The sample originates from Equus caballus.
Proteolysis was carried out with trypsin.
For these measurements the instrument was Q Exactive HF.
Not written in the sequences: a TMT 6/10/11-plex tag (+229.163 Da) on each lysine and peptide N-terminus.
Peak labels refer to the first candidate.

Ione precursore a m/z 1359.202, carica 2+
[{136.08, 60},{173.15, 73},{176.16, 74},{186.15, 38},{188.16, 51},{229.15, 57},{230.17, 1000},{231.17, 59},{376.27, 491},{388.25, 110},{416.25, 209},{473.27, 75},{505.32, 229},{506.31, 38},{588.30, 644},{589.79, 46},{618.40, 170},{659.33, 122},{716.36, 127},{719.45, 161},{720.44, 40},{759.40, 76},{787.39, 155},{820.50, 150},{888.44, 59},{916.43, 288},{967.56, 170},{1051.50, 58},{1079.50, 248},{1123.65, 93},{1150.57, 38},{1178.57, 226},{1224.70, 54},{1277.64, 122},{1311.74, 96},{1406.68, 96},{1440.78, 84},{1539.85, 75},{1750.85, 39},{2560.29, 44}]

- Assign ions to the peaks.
  y_1 +K = 376.27, y_2 +E = 505.32, y_3 +L = 618.40, y_4 +T = 719.45, y_5 +T = 820.50, y_6 +F = 967.56, y_8 +GV = 1123.65, y_9 +T = 1224.70, y_10 +S = 1311.74, y_11 +E = 1440.78, y_12 +V = 1539.85, b_1 +W = 416.25, b_2 +G = 473.27, b_3 +D = 588.30, b_4 +A = 659.33, b_5 +G = 716.36, b_6 +A = 787.39, b_7 +E = 916.43, b_8 +Y = 1079.50, b_9 +V = 1178.57, b_10 +V = 1277.64, b_11 +E = 1406.68, b_15 = 1750.85, a_1 = 388.25, a_6 = 759.40, a_7 = 888.44, a_8 = 1051.50, a_9 = 1150.57, imm Y = 136.08, tag ion = 230.17, y_2 isotope = 506.31, y_4 isotope = 720.44

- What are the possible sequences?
  WGDAGAEYVVESTGVFTTLEK (near certain)

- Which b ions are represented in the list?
  b1, b2, b3, b4, b5, b6, b7, b8, b9, b10, b11 and b15.

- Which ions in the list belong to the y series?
  y1, y2, y3, y4, y5, y6, y8, y9, y10, y11 and y12.

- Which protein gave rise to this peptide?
  Glyceraldehyde-3-phosphate dehydrogenase (GAPDH, F6YV40), residues 116 to 136 (other genes whose proteins hold it: 1).

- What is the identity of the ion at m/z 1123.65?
  m/z 1123.65 is assigned as y_8, that is, the last 8 residues (GVFTTLEK), charge 1+.